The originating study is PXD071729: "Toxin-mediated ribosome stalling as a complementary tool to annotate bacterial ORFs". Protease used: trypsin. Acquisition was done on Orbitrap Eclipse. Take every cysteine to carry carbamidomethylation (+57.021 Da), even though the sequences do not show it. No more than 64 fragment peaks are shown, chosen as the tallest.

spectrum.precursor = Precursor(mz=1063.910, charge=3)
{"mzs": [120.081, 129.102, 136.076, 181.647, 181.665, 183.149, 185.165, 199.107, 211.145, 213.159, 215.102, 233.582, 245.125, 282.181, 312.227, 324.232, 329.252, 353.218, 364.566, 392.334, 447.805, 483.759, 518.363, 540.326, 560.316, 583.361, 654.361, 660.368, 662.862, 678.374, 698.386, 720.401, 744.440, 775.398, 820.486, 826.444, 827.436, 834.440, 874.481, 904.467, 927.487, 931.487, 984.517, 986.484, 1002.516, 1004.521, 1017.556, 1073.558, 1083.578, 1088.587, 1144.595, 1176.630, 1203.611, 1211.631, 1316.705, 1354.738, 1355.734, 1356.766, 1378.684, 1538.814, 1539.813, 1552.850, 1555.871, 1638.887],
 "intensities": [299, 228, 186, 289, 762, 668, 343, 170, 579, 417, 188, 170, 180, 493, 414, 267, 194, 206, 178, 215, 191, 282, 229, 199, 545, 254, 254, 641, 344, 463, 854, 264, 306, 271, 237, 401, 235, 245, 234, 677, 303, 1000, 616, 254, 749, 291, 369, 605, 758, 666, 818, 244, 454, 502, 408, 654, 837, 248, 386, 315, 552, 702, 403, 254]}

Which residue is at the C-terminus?
Arginine, written R.

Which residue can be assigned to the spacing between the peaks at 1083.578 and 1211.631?
It works out to 128.053, which fits glutamine (Q) (residue mass 128.059).

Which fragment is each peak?
y6 (660.368), y7 (775.398), y9 (931.487), y10 (1002.516), y11 (1073.558), y12 (1144.595), y14 (1354.738), y16 (1552.850), b5 (583.361), b6 (698.386), b8 (826.444), b9 (927.487), b10 (984.517), b11 (1083.578), b12 (1211.631), b13++ (662.862), b15 (1538.814), b10-H2O++ (483.759), b13-NH3++ (654.361), internal PLA (282.181), internal PLAA (353.218), y14 M+1 (1355.734), b15 M+1 (1539.813)

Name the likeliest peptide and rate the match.
1) ARELLDGATGVQLVDVPTPLAAAGVDESLVGR (confidence 99%)
Likely interfering peptide: IVVLSGDQLDALCALGLQSR, charge 2, m/z 1064.58; its peaks: b2 (213.159), b3 (312.227), y5 (560.316), y7 (744.440), y8 (904.467), y9 (1017.556), y10 (1088.587), y11 (1203.611), y12 (1316.705)